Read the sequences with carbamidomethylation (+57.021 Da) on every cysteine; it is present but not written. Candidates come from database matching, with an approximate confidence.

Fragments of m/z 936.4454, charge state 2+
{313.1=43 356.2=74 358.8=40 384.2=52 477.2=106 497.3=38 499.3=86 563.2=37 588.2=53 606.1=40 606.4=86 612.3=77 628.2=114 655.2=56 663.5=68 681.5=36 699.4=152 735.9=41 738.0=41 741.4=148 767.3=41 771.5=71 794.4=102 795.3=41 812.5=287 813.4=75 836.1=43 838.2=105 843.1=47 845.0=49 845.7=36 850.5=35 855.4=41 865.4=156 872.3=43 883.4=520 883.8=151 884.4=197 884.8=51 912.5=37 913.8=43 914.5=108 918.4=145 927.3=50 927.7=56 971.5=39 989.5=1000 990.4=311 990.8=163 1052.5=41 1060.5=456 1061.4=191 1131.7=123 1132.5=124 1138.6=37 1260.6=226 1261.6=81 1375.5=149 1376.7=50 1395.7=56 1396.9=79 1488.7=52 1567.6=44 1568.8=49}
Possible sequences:
  LAAGALDEAAGPTQEGDASK 0.99
Theoretical neutral mass: 1870.8908 Da | Precursor error: -7.8 ppm | Cleavages seen: 11 of 19 | Species: Prymnesium parvum | Measured neutral mass: 1870.876 Da | Order not shown by the fragments: L1-G4, G11-T13, G16-D17, A18-K20
Assigned peaks: b4+ (313.1), a5+ (356.2), b5+ (384.2), y5+ (477.2), b6+ (497.3), y6-H2O+ (588.2), y6+ (606.4), b7+ (612.3), b8+ (741.4), b9-H2O+ (794.4), b9-H2O+ M+1 (795.3), b9+ (812.5), b9+ M+1 (813.4), b10-H2O+ (865.4), b10+ (883.4), a11+ (912.5), y9-H2O+ (914.5), precursor-H2O++ (927.7), y10-H2O+ (971.5), y10+ (989.5), y10+ M+1 (990.4), y11+ (1060.5), y11+ M+1 (1061.4), y12+ (1131.7), b13+ (1138.6), y13+ (1260.6), y13+ M+1 (1261.6), y14+ (1375.5), y14+ M+1 (1376.7), b15+ (1395.7), y15+ (1488.7), b17+ (1567.6), b17+ M+1 (1568.8)

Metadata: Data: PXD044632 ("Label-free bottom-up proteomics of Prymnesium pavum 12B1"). The specimen is from Prymnesium parvum. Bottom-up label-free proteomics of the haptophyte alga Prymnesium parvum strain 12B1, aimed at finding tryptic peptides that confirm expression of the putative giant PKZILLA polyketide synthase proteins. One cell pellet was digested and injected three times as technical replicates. Experimental condition: strain: 12B1; material: lyophilized cell pellet; extract: tryptic peptides (urea/SDS lysate). The digesting enzyme was trypsin. Fragmentation: CID; instrument: Orbitrap Fusion. Fragment tolerance: 0.5 m/z.